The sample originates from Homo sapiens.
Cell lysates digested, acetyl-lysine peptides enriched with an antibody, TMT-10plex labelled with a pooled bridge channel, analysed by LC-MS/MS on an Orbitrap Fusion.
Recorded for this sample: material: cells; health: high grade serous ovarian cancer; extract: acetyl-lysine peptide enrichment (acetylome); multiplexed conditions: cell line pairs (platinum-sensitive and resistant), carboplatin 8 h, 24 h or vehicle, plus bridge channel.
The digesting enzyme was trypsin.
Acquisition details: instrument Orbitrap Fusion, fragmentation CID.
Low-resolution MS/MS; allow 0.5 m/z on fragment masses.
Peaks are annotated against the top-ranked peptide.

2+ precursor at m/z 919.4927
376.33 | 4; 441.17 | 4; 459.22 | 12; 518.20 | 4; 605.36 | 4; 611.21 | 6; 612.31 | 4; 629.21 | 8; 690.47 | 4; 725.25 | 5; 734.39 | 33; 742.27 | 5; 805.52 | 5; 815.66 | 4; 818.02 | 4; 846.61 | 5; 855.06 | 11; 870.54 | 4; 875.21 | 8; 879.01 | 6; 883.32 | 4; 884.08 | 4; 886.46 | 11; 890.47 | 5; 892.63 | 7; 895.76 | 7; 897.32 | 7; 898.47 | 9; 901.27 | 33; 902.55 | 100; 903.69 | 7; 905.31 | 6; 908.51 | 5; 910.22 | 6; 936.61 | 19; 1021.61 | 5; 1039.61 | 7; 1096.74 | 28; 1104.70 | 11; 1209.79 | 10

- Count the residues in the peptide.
  Its length is 15 residues.

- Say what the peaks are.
  376.33 is y1, 441.17 is b5-H2O, 459.22 is b5, 605.36 is y9^2+, 611.21 is b6-H2O, 629.21 is b6, 690.47 is y10^2+, 725.25 is b7-NH3, 734.39 is y4, 742.27 is b7, 805.52 is y5, 855.06 is y14^2+, 902.55 is y6, 903.69 is y6 isotope, 908.51 is a9, 936.61 is b9, 1021.61 is y7-H2O, 1039.61 is y7, 1096.74 is y8, 1104.70 is b11, 1209.79 is y9

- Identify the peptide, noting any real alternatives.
  #1 [+42.0106]-SSGNAK[+42.0106]IGHPAPNFK[+229.1629] (0.99)